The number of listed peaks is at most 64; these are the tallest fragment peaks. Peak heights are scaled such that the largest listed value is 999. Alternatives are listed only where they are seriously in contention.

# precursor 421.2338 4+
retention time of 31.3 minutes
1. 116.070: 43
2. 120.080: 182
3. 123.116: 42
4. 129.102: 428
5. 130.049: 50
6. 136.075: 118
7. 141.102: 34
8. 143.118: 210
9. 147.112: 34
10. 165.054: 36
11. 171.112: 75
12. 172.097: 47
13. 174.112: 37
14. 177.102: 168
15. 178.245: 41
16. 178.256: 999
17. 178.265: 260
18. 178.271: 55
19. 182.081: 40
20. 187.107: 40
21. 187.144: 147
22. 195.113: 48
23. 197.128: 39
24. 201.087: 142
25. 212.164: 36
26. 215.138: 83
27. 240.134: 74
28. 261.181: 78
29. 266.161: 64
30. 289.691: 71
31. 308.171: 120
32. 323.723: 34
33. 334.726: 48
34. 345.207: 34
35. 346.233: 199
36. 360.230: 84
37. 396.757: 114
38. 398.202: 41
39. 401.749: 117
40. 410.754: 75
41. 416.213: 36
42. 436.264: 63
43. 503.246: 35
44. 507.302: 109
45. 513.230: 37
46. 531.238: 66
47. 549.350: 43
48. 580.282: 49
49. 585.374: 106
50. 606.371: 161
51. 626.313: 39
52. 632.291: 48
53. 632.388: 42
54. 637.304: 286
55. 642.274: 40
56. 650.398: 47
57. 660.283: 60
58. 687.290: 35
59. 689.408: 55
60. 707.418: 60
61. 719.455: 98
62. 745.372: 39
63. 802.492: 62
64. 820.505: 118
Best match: AVHKAVLTIDEKGTEA (confidence 0.90)
Modified residues: none; Molecular formula: C73H124N20O25; Calculated mass: 1680.9046 Da; Intensity explained: 23%; Cleavages seen: 7 of 15; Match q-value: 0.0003; Protein match: Alpha-1-antitrypsin (SERPINA1, P01009); Protein's organism: Homo sapiens; Order not shown by the fragments: A1-V2, I9-A16
Peak labels: 171.112 = b2; 308.171 = b3; 436.264 = b4; 507.302 = b5; 606.371 = b6; 719.455 = b7; 360.230 = b7²⁺; 820.505 = b8; 410.754 = b8²⁺; 201.087 = y2-H2O; 802.492 = b8-H2O; 401.749 = b8-H2O²⁺; 143.118 = a2; 416.213 = int. EKGT

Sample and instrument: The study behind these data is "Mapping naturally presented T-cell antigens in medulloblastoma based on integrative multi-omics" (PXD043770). Sample origin: Homo sapiens. Sample conditions: material: brain tumor tissue; clinical group: medulloblastoma; extract: HLA class II immunoprecipitation (Tü39 and L243). Undigested sample; no protease applied. Measured on Orbitrap Fusion Lumos (HCD).